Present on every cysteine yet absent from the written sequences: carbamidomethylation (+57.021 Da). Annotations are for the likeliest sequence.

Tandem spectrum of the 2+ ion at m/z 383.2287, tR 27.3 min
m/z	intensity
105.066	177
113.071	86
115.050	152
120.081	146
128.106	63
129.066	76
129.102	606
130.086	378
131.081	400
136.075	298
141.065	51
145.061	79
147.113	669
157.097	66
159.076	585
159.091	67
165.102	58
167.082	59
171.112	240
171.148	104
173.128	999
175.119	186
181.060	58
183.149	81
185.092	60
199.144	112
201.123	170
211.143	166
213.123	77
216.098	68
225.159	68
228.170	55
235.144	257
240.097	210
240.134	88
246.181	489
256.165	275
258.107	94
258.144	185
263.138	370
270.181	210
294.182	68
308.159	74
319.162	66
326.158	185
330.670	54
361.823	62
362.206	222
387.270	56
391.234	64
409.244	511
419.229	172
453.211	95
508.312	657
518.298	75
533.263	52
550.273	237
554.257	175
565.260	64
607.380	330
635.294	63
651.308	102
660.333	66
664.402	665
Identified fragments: 129.10 [y1-H2O] | 130.09 [y1-NH3] | 131.08 [a2] | 136.08 [immonium Y] | 141.07 [b2-H2O] | 147.11 [y1] | 157.10 [GV internal] | 159.08 [b2] | 171.15 [VV-CO internal] | 199.14 [VV internal] | 228.17 [y2-H2O] | 235.14 [VY-CO internal] | 240.13 [b3-H2O] | 246.18 [y2] | 256.17 [GVV internal] | 258.14 [b3] | 263.14 [VY internal] | 362.21 [VVY internal] | 391.23 [y3-H2O] | 409.24 [y3] | 419.23 [GVVY internal] | 508.31 [y4] | 607.38 [y5] | 664.40 [y6]
Possible sequences: {"TGVVYVK": "99%"}
Molecular formula: C36H60N8O10; Theoretical neutral mass: 764.4432 Da; Mass error: -0.5 ppm; Matched intensity: 60%; Bond coverage: 6 of 6; Order not shown by the fragments: none

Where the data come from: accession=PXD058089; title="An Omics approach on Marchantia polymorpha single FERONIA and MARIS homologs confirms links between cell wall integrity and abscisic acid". The origin of the sample is Marchantia polymorpha. Conditions of this sample: run type: fraction series; material: thallus with rhizoids; pooled conditions: Tak-1, Tak-2, Mpfer-1, Mpmri-1; extract: strong cation exchange fractionation; fraction: SCX fraction 5. Proteins were subjected to digestion with trypsin. Instrument: Q Exactive Plus; fragmentation: HCD.